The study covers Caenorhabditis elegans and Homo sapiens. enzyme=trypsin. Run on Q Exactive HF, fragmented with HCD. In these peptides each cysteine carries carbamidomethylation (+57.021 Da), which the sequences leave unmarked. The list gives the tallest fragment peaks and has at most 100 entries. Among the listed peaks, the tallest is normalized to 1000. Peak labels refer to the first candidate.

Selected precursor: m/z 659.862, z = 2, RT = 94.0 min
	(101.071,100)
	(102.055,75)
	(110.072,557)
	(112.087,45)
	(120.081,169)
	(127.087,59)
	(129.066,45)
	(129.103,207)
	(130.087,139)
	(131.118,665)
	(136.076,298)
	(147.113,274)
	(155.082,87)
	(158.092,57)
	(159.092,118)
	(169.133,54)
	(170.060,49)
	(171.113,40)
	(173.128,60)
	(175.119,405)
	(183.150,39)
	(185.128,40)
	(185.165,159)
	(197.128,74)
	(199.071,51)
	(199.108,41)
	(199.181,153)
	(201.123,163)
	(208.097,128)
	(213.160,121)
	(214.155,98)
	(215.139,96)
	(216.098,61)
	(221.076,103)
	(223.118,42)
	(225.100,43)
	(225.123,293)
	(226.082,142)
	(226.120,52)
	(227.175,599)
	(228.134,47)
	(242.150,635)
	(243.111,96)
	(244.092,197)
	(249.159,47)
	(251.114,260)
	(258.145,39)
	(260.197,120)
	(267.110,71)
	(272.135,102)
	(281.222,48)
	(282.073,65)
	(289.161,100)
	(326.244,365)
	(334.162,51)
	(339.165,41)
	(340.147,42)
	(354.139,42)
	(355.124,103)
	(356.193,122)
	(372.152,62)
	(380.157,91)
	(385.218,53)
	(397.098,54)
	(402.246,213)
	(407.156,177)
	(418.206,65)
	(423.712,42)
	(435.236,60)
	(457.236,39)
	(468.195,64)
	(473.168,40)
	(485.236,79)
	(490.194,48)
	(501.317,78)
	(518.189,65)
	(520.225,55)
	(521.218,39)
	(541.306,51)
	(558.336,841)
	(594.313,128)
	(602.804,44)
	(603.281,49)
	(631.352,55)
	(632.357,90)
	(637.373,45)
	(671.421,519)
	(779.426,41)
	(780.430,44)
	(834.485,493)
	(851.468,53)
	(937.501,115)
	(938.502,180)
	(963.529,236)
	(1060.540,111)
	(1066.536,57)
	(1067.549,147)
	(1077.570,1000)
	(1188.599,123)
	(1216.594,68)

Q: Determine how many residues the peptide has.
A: Residues: 11.

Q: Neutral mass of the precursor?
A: The expression (m/z − 1.00728) × 2 evaluates to 1317.709 Da.

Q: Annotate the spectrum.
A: 175.119 [y1], 289.161 [y2], 402.246 [y3], 501.317 [y4], 558.336 [y5], 671.421 [y6], 834.485 [y7], 963.529 [y8], 1077.570 [y9], 242.150 [b2], 356.193 [b3], 485.236 [b4], 158.092 [y1-NH3], 272.135 [y2-NH3], 385.218 [y3-NH3], 541.306 [y5-NH3], 1060.540 [y9-NH3], 1188.599 [y10-NH3], 594.313 [y10-H2O++], 225.123 [b2-NH3], 339.165 [b3-NH3], 214.155 [a2], 171.113 [int IG], 185.165 [int VL-CO], 213.160 [int VL], 216.098 [int NE-CO], 226.082 [int NE-H2O], 228.134 [int LN], 243.111 [int QN], 244.092 [int NE], 354.139 [int QNE-H2O], 372.152 [int QNE], 407.156 [int NEY], 101.071 [imm. Q], 102.055 [imm. E], 112.087 [imm. R-NH3], 136.076 [imm. Y]

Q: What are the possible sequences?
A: LQNEYIGVLNR
Estimated confidence: 99%

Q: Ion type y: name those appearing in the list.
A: y1, y2, y3, y4, y5, y6, y7, y8 and y9.

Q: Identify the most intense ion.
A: It is y9 at m/z 1077.570: the last 9 residues (NEYIGVLNR), charge 1+.

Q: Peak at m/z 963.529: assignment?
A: Peak at m/z 963.529, assigned y8: the last 8 residues (EYIGVLNR), charge 1+.